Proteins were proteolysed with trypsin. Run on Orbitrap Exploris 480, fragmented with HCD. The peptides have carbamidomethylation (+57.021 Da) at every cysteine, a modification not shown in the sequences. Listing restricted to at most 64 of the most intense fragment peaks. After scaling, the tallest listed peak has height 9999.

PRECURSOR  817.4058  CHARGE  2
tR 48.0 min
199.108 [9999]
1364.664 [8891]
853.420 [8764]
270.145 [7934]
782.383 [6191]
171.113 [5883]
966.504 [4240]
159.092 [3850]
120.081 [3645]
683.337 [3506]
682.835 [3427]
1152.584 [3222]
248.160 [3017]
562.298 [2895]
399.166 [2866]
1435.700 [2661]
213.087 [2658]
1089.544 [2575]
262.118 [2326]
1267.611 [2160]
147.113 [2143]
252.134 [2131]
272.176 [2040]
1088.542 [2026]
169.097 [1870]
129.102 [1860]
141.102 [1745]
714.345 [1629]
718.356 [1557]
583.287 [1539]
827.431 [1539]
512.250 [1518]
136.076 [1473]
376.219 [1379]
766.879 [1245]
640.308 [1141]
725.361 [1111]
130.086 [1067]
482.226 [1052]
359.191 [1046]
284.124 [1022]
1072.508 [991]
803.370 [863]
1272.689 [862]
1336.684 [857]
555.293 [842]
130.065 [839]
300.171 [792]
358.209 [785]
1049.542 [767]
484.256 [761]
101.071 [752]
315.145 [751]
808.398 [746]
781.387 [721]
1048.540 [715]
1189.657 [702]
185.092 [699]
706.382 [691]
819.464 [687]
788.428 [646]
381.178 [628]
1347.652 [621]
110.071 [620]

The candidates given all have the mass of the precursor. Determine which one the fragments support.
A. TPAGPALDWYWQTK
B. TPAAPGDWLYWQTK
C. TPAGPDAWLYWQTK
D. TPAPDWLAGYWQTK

Result: D, TPAPDWLAGYWQTK. Matched b and y ion counts: 13 for A, 13 for B, 13 for C and 20 for D.

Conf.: 0.99
Annotated peaks: 101.071: imm Q; 129.102: y1-H2O; 130.086: y1-NH3; 136.076: imm Y; 141.102: internal PA-CO; 147.113: y1; 159.092: imm W; 169.097: internal PA; 171.113: a2; 185.092: internal PD-CO; 199.108: b2; 213.087: internal PD; 248.160: y2; 252.134: b3-H2O; 270.145: b3; 272.176: internal WL-CO; 284.124: internal APD; 300.171: internal WL; 315.145: internal WQ; 358.209: y3-H2O; 359.191: y3-NH3; 376.219: y3; 381.178: internal PAPD; 399.166: internal PDW; 482.226: b5; 512.250: internal PDWL; 562.298: y4; 583.287: internal PDWLA; 640.308: internal PDWLAG; 682.835: y11^2; 683.337: y11^2+i; 718.356: y12^2; 725.361: y5; 766.879: y13^2; 781.387: b7; 782.383: y6; 808.398: prec-H2O^2; 853.420: y7; 966.504: y8; 1072.508: b10; 1152.584: y9; 1267.611: y10; 1364.664: y11; 1435.700: y12